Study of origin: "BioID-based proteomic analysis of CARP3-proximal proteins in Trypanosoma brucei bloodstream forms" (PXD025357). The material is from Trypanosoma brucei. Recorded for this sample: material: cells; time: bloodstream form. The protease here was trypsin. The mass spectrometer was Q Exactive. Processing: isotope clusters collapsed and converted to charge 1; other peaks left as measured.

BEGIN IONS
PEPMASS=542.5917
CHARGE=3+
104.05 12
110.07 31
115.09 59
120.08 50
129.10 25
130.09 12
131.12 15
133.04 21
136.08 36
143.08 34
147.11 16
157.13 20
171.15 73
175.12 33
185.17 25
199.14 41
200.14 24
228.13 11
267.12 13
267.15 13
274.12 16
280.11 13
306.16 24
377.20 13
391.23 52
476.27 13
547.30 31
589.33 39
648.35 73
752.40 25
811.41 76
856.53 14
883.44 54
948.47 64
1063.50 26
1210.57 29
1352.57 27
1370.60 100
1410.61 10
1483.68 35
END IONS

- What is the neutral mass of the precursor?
  Result 1624.753 Da; calc: (m/z − 1.00728) × 3.

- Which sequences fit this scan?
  {"AALC[+57.0215]FDHYTAVMAR": "confident, 99%"}

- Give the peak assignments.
  - y1, 175.12
- y3, 377.20
- y4, 476.27
- y5, 547.30
- y6, 648.35
- y7, 811.41
- y8, 948.47
- y9, 1063.50
- y10, 1210.57
- y11, 1370.60
- y12, 1483.68
- b2, 143.08
- a2, 115.09
- internal LC[+57.0215], 274.12
- immonium M, 104.05
- immonium H, 110.07
- immonium F, 120.08
- immonium C(cam), 133.04
- immonium Y, 136.08